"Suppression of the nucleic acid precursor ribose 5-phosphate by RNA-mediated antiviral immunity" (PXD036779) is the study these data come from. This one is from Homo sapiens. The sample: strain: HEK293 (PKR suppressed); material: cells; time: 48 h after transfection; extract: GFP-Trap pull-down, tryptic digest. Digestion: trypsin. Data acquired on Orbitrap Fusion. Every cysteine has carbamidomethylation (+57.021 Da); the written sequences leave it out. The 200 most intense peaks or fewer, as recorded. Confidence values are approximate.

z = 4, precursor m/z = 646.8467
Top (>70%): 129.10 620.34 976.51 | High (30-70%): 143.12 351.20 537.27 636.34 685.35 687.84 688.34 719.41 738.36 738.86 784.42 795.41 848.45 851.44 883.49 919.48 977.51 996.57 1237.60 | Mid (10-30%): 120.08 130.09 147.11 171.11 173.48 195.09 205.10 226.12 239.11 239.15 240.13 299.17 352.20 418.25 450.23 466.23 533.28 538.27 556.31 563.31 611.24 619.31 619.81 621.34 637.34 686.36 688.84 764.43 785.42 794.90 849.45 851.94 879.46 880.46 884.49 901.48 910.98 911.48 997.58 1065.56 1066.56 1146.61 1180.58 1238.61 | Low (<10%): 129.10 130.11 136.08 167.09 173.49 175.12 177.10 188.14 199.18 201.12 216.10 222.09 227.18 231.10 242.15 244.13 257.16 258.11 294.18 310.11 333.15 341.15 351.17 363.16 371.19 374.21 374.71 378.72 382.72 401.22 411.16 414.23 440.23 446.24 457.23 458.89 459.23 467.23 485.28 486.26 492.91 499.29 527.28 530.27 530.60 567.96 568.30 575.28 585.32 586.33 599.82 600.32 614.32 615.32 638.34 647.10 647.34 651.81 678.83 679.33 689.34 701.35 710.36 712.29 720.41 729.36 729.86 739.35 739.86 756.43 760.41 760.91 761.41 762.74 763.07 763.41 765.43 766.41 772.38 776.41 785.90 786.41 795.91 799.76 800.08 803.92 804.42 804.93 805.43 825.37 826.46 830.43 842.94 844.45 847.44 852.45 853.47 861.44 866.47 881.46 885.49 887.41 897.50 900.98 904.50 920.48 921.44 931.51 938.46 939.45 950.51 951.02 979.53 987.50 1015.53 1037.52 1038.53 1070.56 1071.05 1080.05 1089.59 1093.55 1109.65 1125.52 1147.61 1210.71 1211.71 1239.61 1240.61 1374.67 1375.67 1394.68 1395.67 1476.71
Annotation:
ion	m/z
y1	147.11
y2	294.18
y3	351.20
y4	466.23
y5	537.27
y6	636.34
y7	764.43
y7++	382.72
y8	879.46
y8++	440.23
y10	1065.56
y10++	533.28
y11	1180.58
y12	1237.60
y12++	619.31
y13	1374.67
y13++	687.84
y13+++	458.89
y14++	738.36
y15++	794.90
y15+++	530.27
y16++	851.44
y16+++	567.96
y17++	900.98
y18++	950.51
y21+++	762.74
b2	171.11
b3	299.17
b5	556.31
b6	685.35
b7	784.42
b8	883.49
b9	996.57
b10	1109.65
b11	1210.71
b14++	760.41
b15++	803.92
b17++	910.98
y1-H2O	129.10
y1-NH3	130.09
y7-NH3++	374.21
y8-H2O	861.44
y13-H2O++	678.83
y14-H2O++	729.36
y15-H2O++	785.90
y20-H2O++	1070.56
b7-H2O	766.41
b8-NH3	866.47
b15-NH3++	795.41
b16-H2O++	844.45
a2	143.12
a7	756.43
int(HG-CO)	167.09
int(GF-CO)	177.10
int(HG)	195.09
int(LL-CO)	199.18
int(GF)	205.10
int(LL)	227.18
int(TH)	239.11
int(LQ)	242.15
int(DK)	244.13
int(QK)	257.16
int(HGD)	310.11
int(THGD)	411.16
int(DKVA)	414.23
int(EEVV)	457.23
int(KEEV)	486.26
int(LQKE)	499.29
immonium F	120.08
y1-H2O iso1	130.11
y3 iso1	352.20
y7-NH3++ iso1	374.71
y13+++ iso1	459.23
y4 iso1	467.23
y15+++ iso1	530.60
y5 iso1	538.27
y16+++ iso1	568.30
y12++ iso1	619.81
y6 iso1	637.34
y6 iso2	638.34
y13-H2O++ iso1	679.33
b6 iso1	686.36
y13++ iso1	688.34
y13++ iso2	688.84
y13++ iso3	689.34
y14-H2O++ iso1	729.86
y14++ iso1	738.86
b14++ iso1	760.91
b14++ iso2	761.41
y21+++ iso1	763.07
y21+++ iso2	763.41
y7 iso1	765.43
b7 iso1	785.42
b15-NH3++ iso1	795.91
b15++ iso1	804.42
y16++ iso1	851.94
y16++ iso2	852.45
y8 iso1	880.46
y8 iso2	881.46
b8 iso1	884.49
b8 iso2	885.49
y17++ iso1	901.48
b17++ iso1	911.48
y18++ iso1	951.02
b9 iso1	997.58
y10 iso1	1066.56
b11 iso1	1211.71
y12 iso1	1238.61
y12 iso2	1239.61
y12 iso3	1240.61
y13 iso1	1375.67
Potential peptides:
1. GLQKEEVVLLTHGDSVDKVADGFK, 0.99
Chemical formula: C114H186N30O38 | Mass error: +1.3 ppm | Intensity explained: 65% | Bonds covered: 21 of 23 | From protein: GMP synthase [glutamine-hydrolyzing] (GMPS, P49915) | Position in protein: 142-165